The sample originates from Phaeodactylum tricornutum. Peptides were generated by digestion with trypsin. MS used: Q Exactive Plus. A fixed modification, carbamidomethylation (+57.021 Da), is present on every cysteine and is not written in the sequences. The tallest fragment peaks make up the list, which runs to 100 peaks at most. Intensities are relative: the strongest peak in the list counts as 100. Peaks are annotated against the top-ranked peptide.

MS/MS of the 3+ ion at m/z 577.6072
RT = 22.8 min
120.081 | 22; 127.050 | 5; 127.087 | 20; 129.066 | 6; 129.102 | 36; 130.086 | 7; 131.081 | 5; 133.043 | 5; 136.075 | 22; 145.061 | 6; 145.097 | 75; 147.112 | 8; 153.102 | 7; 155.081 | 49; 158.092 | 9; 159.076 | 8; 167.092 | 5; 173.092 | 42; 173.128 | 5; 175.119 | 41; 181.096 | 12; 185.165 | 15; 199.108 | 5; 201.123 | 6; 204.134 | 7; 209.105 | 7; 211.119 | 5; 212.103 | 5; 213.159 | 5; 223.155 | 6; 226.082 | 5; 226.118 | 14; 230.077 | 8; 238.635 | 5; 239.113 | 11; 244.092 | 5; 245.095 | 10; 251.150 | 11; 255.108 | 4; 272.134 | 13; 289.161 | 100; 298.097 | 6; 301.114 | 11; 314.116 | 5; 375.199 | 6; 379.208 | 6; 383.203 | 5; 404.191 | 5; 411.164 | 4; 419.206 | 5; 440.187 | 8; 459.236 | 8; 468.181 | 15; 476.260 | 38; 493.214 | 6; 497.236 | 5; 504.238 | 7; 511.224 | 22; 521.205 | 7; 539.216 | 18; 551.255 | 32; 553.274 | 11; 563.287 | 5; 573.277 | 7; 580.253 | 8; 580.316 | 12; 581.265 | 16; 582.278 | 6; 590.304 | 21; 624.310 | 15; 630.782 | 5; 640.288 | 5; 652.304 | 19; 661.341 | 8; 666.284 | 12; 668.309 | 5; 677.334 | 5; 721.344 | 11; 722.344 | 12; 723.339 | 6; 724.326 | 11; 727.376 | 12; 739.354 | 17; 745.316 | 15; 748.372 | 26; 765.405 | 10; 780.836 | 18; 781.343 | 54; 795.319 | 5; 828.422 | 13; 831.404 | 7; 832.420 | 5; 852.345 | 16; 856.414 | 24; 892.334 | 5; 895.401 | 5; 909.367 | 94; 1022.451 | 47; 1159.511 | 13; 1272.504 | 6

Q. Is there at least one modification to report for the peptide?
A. Modified: yes (oxidation on M9).

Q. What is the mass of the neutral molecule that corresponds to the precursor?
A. The neutral mass is 1729.800 Da, from (m/z − 1.00728) × 3.

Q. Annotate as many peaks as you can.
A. 175.119 [y1+ +R] | 379.208 [y3+ +GF] | 476.260 [y4+ +P] | 238.635 [y4++] | 590.304 [y5+ +N] | 661.341 [y6+ +A] | 748.372 [y7+ +S] | 895.401 [y8+ +M[Oxidation]] | 213.159 [b2+ +VL] | 739.354 [b7+] | 158.092 [y1-NH3+] | 459.236 [y4-NH3+] | 573.277 [y5-NH3+] | 831.404 [y8-CH4SO+] | 721.344 [b7-H2O+] | 185.165 [a2+] | 120.081 [imm(F)] | 133.043 [imm(C(cam))]

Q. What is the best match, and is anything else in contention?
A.
- VLCHASAPM[Oxidation]SANPGFR, 0.99

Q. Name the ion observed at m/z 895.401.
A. What appears at m/z 895.401 is y8+, namely the last 8 residues (MSANPGFR), charge 1+.

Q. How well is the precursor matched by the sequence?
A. theoretical_mz=577.6082; error=-1.8 ppm.